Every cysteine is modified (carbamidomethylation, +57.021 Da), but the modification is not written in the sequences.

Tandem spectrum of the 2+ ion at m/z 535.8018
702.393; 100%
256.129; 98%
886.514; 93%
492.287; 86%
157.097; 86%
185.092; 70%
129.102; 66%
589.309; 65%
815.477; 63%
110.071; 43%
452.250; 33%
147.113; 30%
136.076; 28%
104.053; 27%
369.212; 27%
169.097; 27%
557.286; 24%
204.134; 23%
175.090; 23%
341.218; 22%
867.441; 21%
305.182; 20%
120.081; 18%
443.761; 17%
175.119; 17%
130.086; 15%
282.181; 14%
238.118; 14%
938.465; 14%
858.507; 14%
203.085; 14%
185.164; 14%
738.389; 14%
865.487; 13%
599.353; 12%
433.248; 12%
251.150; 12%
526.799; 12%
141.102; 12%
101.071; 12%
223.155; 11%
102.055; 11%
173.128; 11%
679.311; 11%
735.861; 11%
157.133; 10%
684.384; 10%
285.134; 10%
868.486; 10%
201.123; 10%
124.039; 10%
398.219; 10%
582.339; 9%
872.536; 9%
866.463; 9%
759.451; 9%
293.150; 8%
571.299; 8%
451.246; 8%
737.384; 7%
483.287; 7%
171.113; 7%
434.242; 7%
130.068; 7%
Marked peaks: 147.11 y1, 204.13 y2, 305.18 y3, 452.25 y4, 589.31 y5, 702.39 y6, 815.48 y7, 886.51 y8, 443.76 y8^2, 492.29 y9^2, 185.09 b2, 256.13 b3, 369.21 b4, 434.24 b8^2, 129.10 y1-18, 130.09 y1-17, 571.30 y5-18, 684.38 y6-18, 483.29 y9-18^2, 238.12 b3-18, 157.10 a2, 341.22 a4, 526.80 precursor-18^2, 141.10 internal PA-28, 169.10 internal PA, 223.16 internal IH-28, 251.15 internal IH, 282.18 internal PAI, 285.13 internal HF, 398.22 internal IHF, 110.07 immonium H, 120.08 immonium F
Matches:
#1 SPAIIHFTGK [0.99]
Modifications: none
Molecular formula: C50H79N13O13
Calculated monoisotopic mass: 1069.5920 Da
Share of listed intensity explained: 73%
Backbone bonds with an ion: 9 of 9
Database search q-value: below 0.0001
Precursor neutral mass: 1069.589 Da
Order taken from the database: none

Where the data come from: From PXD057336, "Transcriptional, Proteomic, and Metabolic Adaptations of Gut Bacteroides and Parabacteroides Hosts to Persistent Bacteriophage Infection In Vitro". Proteins were subjected to digestion with trypsin. Acquired on Orbitrap Exploris 480 with HCD.